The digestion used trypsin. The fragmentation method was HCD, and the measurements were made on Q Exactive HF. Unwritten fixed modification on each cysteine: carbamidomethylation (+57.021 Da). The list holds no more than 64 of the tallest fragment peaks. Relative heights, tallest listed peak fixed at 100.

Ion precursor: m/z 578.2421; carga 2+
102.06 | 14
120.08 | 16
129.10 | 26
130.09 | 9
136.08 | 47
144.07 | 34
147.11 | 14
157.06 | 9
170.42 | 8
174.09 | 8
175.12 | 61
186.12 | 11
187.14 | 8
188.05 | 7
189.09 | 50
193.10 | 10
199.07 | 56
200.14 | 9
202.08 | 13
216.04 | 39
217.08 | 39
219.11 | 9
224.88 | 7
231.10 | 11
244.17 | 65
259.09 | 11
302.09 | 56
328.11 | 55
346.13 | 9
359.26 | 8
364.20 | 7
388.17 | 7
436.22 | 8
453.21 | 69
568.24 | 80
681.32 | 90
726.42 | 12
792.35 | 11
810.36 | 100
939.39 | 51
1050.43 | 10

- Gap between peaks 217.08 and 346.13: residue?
  Delta = 129.05; match: glutamate (E) (residue mass 129.04).

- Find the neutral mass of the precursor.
  Subtract 1.00728 from the m/z and multiply the result by 2: 1154.470 Da.

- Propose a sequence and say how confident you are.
  DTEELDYDR (99%)

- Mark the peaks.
  175.12 (y1), 453.21 (y3), 568.24 (y4), 681.32 (y5), 810.36 (y6), 217.08 (b2), 346.13 (b3), 792.35 (y6-18), 199.07 (b2-18), 328.11 (b3-18), 189.09 (a2), 231.10 (internal TE), 259.09 (internal EE), 102.06 (immonium E), 136.08 (immonium Y)

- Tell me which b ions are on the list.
  b2 and b3.

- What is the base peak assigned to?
  The ion y6 accounts for m/z 810.36: the last 6 residues (ELDYDR), charge 1+.

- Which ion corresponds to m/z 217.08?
  The peak at m/z 217.08 is assigned to b2, which represents the first 2 residues (DT), charge 1+.

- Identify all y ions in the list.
  y1, y3, y4, y5 and y6.